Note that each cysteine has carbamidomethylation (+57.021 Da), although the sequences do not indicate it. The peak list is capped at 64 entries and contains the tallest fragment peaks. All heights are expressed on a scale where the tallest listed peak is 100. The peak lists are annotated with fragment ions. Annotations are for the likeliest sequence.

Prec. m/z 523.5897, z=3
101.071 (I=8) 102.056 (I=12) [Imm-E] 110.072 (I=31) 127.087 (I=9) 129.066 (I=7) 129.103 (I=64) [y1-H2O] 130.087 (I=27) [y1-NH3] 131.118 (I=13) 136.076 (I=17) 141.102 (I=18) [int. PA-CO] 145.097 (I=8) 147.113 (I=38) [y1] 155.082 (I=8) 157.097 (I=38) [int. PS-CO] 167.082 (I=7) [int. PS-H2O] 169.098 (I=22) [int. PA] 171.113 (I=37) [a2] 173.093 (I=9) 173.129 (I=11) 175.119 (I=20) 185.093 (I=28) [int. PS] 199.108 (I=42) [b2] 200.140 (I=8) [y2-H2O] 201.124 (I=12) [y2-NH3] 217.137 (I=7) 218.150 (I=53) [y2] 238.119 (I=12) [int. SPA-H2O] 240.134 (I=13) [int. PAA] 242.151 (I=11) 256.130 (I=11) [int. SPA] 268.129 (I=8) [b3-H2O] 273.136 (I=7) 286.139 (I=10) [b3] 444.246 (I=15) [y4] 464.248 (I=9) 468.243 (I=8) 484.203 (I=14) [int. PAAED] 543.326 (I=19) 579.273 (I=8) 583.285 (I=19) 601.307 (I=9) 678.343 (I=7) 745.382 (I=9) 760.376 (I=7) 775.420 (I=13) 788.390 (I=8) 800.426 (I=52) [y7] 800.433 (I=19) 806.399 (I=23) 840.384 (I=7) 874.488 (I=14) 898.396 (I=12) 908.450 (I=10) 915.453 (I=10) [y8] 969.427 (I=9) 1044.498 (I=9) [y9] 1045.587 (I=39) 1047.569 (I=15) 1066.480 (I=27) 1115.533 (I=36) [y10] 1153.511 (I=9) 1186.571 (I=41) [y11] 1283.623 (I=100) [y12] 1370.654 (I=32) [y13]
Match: TPSPAAEDAREPEAK - 99%
Formula: C65H105N19O26; Calculated mass: 1567.7478 Da; Mass error: -0.3 ppm; Explained intensity: 62%; Source protein: Symplekin (SYMPK, Q92797); Taxon: Homo sapiens; Observed mass: 1567.747 Da; Order not fixed by the main ion series: T1-P2, A9-E11, P12-E13

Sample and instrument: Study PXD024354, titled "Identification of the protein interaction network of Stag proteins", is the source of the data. The sample was taken from Homo sapiens. Digest: trypsin. Spectra were acquired on Q Exactive. Fragments with a clear isotope pattern were recalculated as singly charged ions.